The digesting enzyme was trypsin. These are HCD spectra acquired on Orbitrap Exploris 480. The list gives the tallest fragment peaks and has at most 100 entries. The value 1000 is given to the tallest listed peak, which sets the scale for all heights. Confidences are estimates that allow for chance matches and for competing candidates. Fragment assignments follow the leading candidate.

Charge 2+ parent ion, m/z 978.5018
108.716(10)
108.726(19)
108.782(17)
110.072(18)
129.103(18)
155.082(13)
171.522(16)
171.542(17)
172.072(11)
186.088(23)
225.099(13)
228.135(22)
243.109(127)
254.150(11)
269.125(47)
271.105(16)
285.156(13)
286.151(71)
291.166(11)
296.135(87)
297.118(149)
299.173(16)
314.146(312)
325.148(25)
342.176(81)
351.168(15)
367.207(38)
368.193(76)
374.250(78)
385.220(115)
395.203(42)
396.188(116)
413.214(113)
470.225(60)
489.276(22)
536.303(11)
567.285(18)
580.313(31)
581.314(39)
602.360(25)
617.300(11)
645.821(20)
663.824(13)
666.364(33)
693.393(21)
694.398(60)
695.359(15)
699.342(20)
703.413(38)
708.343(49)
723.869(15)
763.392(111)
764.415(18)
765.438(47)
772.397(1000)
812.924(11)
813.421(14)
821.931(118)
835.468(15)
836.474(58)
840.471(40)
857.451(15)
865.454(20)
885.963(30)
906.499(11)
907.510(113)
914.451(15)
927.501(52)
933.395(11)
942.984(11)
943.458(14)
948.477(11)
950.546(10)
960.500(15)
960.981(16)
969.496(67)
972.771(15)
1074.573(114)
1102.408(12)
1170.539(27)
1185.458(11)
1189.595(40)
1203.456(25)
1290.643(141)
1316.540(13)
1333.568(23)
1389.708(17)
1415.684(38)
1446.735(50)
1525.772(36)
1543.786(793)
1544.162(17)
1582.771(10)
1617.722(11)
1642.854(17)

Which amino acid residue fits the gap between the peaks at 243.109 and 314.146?
The difference is 71.037, which corresponds to alanine (A), residue mass 71.037.

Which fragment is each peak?
374.25 -> y3 | 489.28 -> y4 | 602.36 -> y5 | 703.41 -> y6 | 840.47 -> y7 | 927.50 -> y8 | 1074.57 -> y9 | 1189.60 -> y10 | 1290.64 -> y11 | 645.82 -> y11++ | 1389.71 -> y12 | 695.36 -> y12++ | 1446.74 -> y13 | 723.87 -> y13++ | 1543.79 -> y14 | 772.40 -> y14++ | 1642.85 -> y15 | 821.93 -> y15++ | 857.45 -> y16++ | 885.96 -> y17++ | 942.98 -> y18++ | 186.09 -> b2 | 243.11 -> b3 | 314.15 -> b4 | 413.21 -> b5 | 567.29 -> b7 | 666.36 -> b8 | 129.10 -> y1-H2O | 1525.77 -> y14-H2O | 763.39 -> y14-H2O++ | 812.92 -> y15-H2O++ | 813.42 -> y15-NH3++ | 225.10 -> b3-H2O | 296.14 -> b4-H2O | 297.12 -> b4-NH3 | 395.20 -> b5-H2O | 396.19 -> b5-NH3 | 286.15 -> a4 | 385.22 -> a5 | 969.50 -> prec-H2O++ | 155.08 -> PG internal | 172.07 -> NG internal | 228.14 -> GAV internal | 254.15 -> VPG internal | 342.18 -> NGAV internal | 470.23 -> PGVTD internal | 110.07 -> immonium H

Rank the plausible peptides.
  ANGAVPGVTDFSHTLDRAK (very strong, 99%)

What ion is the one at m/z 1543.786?
The peak at m/z 1543.786 is the ion y14, which here means the last 14 residues (PGVTDFSHTLDRAK), charge 1+.